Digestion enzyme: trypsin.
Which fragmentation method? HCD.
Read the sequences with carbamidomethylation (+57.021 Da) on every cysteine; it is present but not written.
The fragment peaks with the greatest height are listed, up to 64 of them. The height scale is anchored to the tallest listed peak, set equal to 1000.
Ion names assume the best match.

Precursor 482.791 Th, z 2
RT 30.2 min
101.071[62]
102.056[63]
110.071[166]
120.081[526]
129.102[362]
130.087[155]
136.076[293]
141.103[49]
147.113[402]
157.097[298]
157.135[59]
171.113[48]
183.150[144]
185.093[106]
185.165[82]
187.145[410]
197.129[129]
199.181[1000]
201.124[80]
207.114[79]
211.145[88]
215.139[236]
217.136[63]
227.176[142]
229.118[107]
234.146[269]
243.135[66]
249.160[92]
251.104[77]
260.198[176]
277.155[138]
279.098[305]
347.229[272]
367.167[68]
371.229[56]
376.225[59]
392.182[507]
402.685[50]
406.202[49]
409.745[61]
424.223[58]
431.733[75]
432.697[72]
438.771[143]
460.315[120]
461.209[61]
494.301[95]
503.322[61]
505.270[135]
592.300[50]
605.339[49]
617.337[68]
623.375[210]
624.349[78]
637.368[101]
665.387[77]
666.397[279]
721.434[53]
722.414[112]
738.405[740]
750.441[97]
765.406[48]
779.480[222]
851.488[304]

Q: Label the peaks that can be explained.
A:
- 147.113: y1+
- 234.146: y2+
- 347.229: y3+
- 460.315: y4+
- 623.375: y5+
- 738.405: y6+
- 851.488: y7+
- 227.176: b2+
- 505.270: b4+
- 129.102: y1-H2O+
- 130.087: y1-NH3+
- 199.181: a2+
- 392.182: internal-IDY
- 136.076: Imm-Y

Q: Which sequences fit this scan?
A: IIDYLLSK - 99%

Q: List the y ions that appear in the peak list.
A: y1, y2, y3, y4, y5, y6 and y7.

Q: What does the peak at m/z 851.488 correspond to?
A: That's y7+ at m/z 851.488, in other words the last 7 residues (IDYLLSK), charge 1+.

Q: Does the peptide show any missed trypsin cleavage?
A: No missed sites.

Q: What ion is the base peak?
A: The ion observed at m/z 199.181 is a2+. It represents the first 2 residues (II), charge 1+, minus CO.